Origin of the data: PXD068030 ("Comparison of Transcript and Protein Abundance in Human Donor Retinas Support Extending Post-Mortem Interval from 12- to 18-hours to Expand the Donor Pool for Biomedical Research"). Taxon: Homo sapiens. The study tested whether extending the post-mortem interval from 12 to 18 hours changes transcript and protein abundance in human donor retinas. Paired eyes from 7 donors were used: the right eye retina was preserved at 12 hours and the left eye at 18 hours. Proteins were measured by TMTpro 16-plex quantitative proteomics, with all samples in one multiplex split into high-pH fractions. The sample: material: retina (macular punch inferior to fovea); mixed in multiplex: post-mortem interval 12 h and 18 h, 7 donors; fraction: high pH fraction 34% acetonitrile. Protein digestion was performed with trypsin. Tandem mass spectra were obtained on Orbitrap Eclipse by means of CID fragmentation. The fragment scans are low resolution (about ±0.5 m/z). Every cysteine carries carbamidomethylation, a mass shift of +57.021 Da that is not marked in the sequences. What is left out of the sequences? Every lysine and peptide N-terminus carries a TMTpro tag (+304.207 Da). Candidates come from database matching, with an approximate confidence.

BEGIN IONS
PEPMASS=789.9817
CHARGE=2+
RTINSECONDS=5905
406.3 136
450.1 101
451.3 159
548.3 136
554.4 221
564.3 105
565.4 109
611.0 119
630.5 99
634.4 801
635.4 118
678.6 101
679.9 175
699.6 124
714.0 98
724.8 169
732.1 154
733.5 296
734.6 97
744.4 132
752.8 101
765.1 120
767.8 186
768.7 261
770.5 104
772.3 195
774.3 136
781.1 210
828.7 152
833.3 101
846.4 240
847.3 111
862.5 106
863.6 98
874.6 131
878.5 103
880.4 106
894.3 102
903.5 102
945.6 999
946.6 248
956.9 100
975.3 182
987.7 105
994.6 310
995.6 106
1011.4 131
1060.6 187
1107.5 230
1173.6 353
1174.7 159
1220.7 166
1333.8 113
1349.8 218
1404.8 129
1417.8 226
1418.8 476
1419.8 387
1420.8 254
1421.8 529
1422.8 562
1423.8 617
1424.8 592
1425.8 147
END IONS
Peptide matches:
1. TLDVFNIILAR, almost certain
Elemental formula: C67[13C]7H124N16[15N]2O19; Calculated monoisotopic mass: 1577.9466 Da; Precursor mass error: +1.4 ppm; Intensity explained: 39%; Bonds covered: 10 of 10; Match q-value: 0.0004; From protein: Intermembrane lipid transfer protein VPS13C (VPS13C, Q709C8); Protein positions: 435-445; Taxon: Homo sapiens; Measured neutral mass: 1577.949 Da; Stretches of unproven order: none
Fragment ions:
699.6: y6
846.4: y7
945.6: y8
1060.6: y9
1173.6: y10
406.3: b1
634.4: b3
733.5: b4
880.4: b5
994.6: b6
1107.5: b7
1220.7: b8
1333.8: b9
1404.8: b10
862.5: b5-H2O
781.1: parent-H2O++
635.4: b3 iso1
734.6: b4 iso1
847.3: y7 iso1
946.6: y8 iso1
995.6: b6 iso1
1174.7: y10 iso1